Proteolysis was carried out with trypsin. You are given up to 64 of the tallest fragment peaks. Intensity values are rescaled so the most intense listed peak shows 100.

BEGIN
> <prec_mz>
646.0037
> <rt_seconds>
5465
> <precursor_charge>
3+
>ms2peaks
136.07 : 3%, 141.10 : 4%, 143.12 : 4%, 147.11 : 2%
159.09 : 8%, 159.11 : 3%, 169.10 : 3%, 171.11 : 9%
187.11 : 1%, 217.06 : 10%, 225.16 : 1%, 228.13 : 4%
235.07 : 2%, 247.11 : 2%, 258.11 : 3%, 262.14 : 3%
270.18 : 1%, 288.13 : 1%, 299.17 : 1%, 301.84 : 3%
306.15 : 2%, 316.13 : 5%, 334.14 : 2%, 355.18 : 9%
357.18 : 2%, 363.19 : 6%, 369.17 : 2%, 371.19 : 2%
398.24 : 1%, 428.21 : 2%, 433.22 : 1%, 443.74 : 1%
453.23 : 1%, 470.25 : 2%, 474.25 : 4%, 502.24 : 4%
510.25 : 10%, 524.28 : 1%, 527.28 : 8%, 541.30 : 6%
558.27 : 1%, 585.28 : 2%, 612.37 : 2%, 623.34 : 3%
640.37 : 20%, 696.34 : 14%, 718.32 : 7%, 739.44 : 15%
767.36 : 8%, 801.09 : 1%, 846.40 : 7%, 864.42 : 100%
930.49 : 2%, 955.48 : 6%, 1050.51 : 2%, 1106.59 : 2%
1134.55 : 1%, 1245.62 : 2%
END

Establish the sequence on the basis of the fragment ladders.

The precursor is at m/z 646.0037, its charge is 3+, and its neutral mass is 1934.989 Da.

The y series goes from the C-terminus, and its starting value is water plus a proton (19.018):
y1 147.11: +128.09 = K
y2 262.14: +115.03 = D
y3 363.19: +101.05 = T
y4 510.25: +147.06 = F
y5 696.34: +186.09 = W
y6 767.36: +71.02 = A
y7 864.42: +97.06 = P
Remainder from the last y ion to MH+: 1071.58 = a gap (residues unknown)

b ladder, starting at 1.007 for a proton, read from the N-terminus:
b2 171.11: +170.10 = a gap consistent with A + V, or G + L/I
b3 270.18: +99.07 = V
b4 398.24: +128.06 = Q
b5 527.28: +129.04 = E
b6 640.37: +113.09 = L/I
b7 739.44: +99.07 = V

Given the precursor mass, the b ion at 739.44 and the y ion at 864.42 break bonds that are 333.14 apart: a gap consistent with F + W

Partial sequence: {170.10}VQELV{333.14}PAWFTDK. I and L are not distinguished.

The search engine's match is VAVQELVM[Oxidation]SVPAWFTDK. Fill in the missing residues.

The gap of 170.10 is VA, calculated 170.106.
The gap of 333.14 is M[Oxidation]SV, calculated 333.136.
The peptide's calculated mass is 1934.981 Da.

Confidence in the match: high
Fragment assignments: [(864.42, "y7"), (640.37, "b6"), (739.44, "b7"), (696.34, "y5"), (510.25, "y4"), (217.06, "internal M[Oxidation]S-18"), (355.18, "internal PAW"), (171.11, "b2"), (767.36, "y6"), (159.09, "imm. W"), (527.28, "b5"), (846.40, "y7-18"), (718.32, "internal PAWFTD"), (955.48, "b9-18"), (363.19, "y3"), (316.13, "internal VM[Oxidation]S-18"), (141.10, "internal PA-28"), (502.24, "internal PAWF"), (228.13, "internal VQ"), (143.12, "a2"), (169.10, "internal PA"), (262.14, "y2"), (258.11, "internal QE"), (159.11, "internal SV-28"), (623.34, "b6-17"), (428.21, "internal AVQE"), (235.07, "internal M[Oxidation]S"), (357.18, "internal VQE"), (612.37, "a6"), (147.11, "y1"), (334.14, "internal VM[Oxidation]S"), (371.19, "internal QEL"), (247.11, "internal VM[Oxidation]"), (270.18, "b3"), (299.17, "internal AVQ"), (187.11, "internal SV"), (398.24, "b4")]